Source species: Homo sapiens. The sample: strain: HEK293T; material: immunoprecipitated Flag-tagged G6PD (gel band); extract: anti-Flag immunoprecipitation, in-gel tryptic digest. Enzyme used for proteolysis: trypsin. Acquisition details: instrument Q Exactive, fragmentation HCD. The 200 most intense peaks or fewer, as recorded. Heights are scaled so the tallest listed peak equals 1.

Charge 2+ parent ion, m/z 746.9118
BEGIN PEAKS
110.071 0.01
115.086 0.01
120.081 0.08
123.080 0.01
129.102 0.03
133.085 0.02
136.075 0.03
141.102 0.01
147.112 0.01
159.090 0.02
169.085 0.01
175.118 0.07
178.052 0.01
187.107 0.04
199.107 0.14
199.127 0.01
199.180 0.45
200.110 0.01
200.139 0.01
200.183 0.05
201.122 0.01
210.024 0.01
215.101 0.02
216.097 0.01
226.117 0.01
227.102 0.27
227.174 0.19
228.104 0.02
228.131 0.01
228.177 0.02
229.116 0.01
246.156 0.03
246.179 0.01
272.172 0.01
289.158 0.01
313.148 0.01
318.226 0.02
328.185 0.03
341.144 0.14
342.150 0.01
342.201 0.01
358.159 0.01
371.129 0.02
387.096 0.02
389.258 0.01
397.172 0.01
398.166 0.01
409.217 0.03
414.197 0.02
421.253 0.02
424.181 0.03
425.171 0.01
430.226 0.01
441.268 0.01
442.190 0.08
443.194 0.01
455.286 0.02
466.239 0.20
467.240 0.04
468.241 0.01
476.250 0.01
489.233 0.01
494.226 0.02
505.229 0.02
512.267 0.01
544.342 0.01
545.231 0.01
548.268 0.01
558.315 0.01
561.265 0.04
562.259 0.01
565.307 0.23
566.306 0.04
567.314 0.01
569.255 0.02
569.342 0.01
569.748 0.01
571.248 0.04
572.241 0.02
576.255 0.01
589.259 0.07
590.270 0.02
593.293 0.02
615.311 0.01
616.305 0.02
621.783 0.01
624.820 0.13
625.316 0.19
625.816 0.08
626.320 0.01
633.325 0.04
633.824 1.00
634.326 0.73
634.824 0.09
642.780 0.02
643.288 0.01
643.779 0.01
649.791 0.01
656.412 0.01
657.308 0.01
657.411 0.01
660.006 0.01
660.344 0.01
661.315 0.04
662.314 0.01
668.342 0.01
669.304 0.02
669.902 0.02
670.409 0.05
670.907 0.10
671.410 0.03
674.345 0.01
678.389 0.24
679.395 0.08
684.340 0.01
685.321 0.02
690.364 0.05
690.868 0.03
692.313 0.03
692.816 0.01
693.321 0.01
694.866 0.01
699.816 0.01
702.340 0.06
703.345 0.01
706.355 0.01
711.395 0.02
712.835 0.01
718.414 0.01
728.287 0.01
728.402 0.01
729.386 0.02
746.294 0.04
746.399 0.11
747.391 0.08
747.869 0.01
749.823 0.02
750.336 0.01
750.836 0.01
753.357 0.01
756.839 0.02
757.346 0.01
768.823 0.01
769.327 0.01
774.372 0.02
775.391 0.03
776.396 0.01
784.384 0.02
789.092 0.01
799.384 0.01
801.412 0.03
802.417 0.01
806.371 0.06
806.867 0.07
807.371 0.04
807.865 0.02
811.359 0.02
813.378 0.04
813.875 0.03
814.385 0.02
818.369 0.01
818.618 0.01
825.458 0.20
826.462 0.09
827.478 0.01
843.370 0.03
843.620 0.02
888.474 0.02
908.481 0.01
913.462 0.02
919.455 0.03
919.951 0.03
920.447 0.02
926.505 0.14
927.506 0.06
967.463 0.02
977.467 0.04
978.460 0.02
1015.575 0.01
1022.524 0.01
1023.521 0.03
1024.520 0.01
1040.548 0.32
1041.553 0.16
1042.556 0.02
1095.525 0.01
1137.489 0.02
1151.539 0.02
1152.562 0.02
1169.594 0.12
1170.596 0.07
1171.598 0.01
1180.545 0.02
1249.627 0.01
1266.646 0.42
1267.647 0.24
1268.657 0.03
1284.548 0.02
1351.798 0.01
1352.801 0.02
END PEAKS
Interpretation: LLPENTFIVGYAR (almost certain)
Modifications: none; Elemental formula: C70H109N17O19; Calculated monoisotopic mass: 1491.8086 Da; Precursor mass error: +0.3 ppm; Matched intensity: 71%; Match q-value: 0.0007; Protein: Glucose-6-phosphate 1-dehydrogenase (G6PD, P11413); Position in protein: 60-72; Cleavage: one end was not made by the enzyme
Peaks accounted for:
m/z 175.12: y1
m/z 246.16: y2
m/z 409.22: y3
m/z 466.24: y4
m/z 565.31: y5
m/z 678.39: y6
m/z 825.46: y7
m/z 926.51: y8
m/z 1040.55: y9
m/z 1169.59: y10
m/z 1266.65: y11
m/z 633.82: y11++
m/z 690.36: y12++
m/z 227.17: b2
m/z 1023.52: y9-NH3
m/z 512.27: y9-NH3++
m/z 1152.56: y10-NH3
m/z 1249.63: y11-NH3
m/z 624.82: y11-H2O++
m/z 625.32: y11-NH3++
m/z 199.18: a2
m/z 199.11: int PE-CO
m/z 216.10: int NT
m/z 227.10: int PE
m/z 341.14: int PEN
m/z 442.19: int PENT
m/z 476.25: int NTFI
m/z 589.26: int PENTF
m/z 702.34: int PENTFI
m/z 120.08: F immonium
m/z 136.08: Y immonium
m/z 200.11: int PE-CO 13C
m/z 200.18: a2 13C
m/z 228.10: int PE 13C
m/z 228.18: b2 13C
m/z 342.15: int PEN 13C
m/z 443.19: int PENT 13C
m/z 467.24: y4 13C
m/z 468.24: y4 13C2
m/z 566.31: y5 13C
m/z 567.31: y5 13C2
m/z 625.82: y11-NH3++ 13C
m/z 626.32: y11-NH3++ 13C2
m/z 634.33: y11++ 13C
m/z 634.82: y11++ 13C2
m/z 679.40: y6 13C
m/z 690.87: y12++ 13C
m/z 703.35: int PENTFI 13C
m/z 826.46: y7 13C
m/z 927.51: y8 13C
m/z 1024.52: y9-NH3 13C
m/z 1041.55: y9 13C
m/z 1042.56: y9 13C2
m/z 1170.60: y10 13C
m/z 1171.60: y10 13C2
m/z 1267.65: y11 13C
m/z 1268.66: y11 13C2